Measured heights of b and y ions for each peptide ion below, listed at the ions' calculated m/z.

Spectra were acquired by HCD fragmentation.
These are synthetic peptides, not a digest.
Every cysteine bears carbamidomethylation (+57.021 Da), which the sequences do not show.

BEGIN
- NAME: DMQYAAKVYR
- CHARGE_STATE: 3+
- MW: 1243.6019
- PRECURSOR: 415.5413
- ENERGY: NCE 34
175.12, 100% <y1>
247.07, 11% <b2>
283.18, 20% <y4^2+>
318.70, 32% <y5^2+>
338.18, 55% <y2>
354.21, 45% <y6^2+>
375.13, 3% <b3>
435.75, 49% <y7^2+>
437.25, 90% <y3>
499.77, 16% <y8^2+>
565.35, 38% <y4>
636.38, 45% <y5>
707.42, 54% <y6>
870.48, 11% <y7>
END

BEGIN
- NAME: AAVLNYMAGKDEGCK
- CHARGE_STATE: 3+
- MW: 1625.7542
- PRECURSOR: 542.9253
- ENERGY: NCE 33
143.08, 60% <b2>
147.11, 100% <y1>
242.15, 45% <b3>
307.14, 12% <y2>
364.16, 26% <y3>
432.70, 15% <y8^2+>
493.21, 22% <y4>
498.22, 16% <y9^2+>
579.75, 53% <y10^2+>
608.23, 26% <y5>
632.34, 13% <b6>
636.77, 87% <y11^2+>
693.31, 84% <y12^2+>
742.85, 38% <y13^2+>
793.35, 45% <y7>
864.39, 91% <y8>
995.43, 45% <y9>
1158.49, 25% <y10>
1272.53, 15% <y11>
END

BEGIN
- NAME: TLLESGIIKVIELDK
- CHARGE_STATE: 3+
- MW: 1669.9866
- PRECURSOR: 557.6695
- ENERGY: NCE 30
147.11, 4% <y1>
215.14, 24% <b2>
262.14, 1% <y2>
328.22, 2% <b3>
375.22, 2% <y3>
504.27, 2% <y4>
564.36, 1% <y10^2+>
607.87, 13% <y11^2+>
617.35, 2% <y5>
672.39, 26% <y12^2+>
705.43, 3% <b13^2+>
716.42, 3% <y6>
728.93, 100% <y13^2+>
785.48, 6% <y14^2+>
844.51, 2% <y7>
957.60, 4% <y8>
1214.74, 2% <y11>
END

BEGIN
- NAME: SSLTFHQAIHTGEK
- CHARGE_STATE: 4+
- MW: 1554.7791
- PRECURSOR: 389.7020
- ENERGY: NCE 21
147.11, 16% <y1>
175.07, 22% <b2>
217.62, 2% <y4^2+>
286.15, 3% <y5^2+>
333.18, 2% <y3>
340.85, 5% <y9^3+>
378.21, 2% <y7^2+>
389.87, 54% <y10^3+>
423.55, 53% <y11^3+>
434.22, 12% <y4>
442.24, 6% <y8^2+>
461.25, 100% <y12^3+>
490.26, 41% <y13^3+>
510.76, 38% <y9^2+>
571.28, 10% <y5>
584.30, 29% <y10^2+>
634.82, 54% <y11^2+>
883.46, 6% <y8>
END

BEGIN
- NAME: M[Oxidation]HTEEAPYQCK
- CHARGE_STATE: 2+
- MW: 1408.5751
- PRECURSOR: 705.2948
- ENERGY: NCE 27
147.11, 7% <y1>
285.10, 100% <b2>
307.14, 40% <y2>
386.15, 23% <b3>
406.67, 3% <b7^2+>
435.20, 11% <y3>
488.20, 1% <b8^2+>
515.19, 13% <b4>
552.23, 3% <b9^2+>
598.27, 5% <y4>
631.78, 23% <y10^2+>
644.23, 22% <b5>
695.32, 76% <y5>
715.27, 50% <b6>
766.36, 34% <y6>
812.32, 1% <b7>
895.40, 21% <y7>
975.39, 12% <b8>
1024.44, 38% <y8>
1103.45, 17% <b9>
1125.49, 88% <y9>
1262.55, 5% <y10>
1263.48, 6% <b10>
END

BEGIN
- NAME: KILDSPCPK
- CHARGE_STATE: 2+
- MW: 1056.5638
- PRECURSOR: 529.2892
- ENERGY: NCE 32
147.11, 3% <y1>
242.19, 12% <b2>
244.17, 27% <y2>
327.69, 1% <b6^2+>
355.27, 5% <b3>
404.20, 5% <y3>
407.71, 1% <b7^2+>
408.70, 1% <y7^2+>
465.24, 1% <y8^2+>
470.30, 7% <b4>
501.25, 20% <y4>
557.33, 3% <b5>
588.28, 39% <y5>
654.38, 1% <b6>
703.31, 29% <y6>
814.41, 7% <b7>
816.39, 100% <y7>
911.47, 1% <b8>
929.48, 39% <y8>
END

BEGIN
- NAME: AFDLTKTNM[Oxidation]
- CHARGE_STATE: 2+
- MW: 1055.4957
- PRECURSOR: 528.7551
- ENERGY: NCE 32
166.05, 24% <y1>
219.11, 68% <b2>
280.10, 14% <y2>
334.14, 85% <b3>
362.19, 2% <y6^2+>
381.14, 22% <y3>
446.23, 2% <b8^2+>
447.22, 3% <b4>
493.24, 2% <y8^2+>
509.24, 42% <y4>
548.27, 3% <b5>
610.29, 90% <y5>
723.37, 51% <y6>
777.41, 2% <b7>
838.40, 100% <y7>
891.46, 1% <b8>
985.47, 3% <y8>
END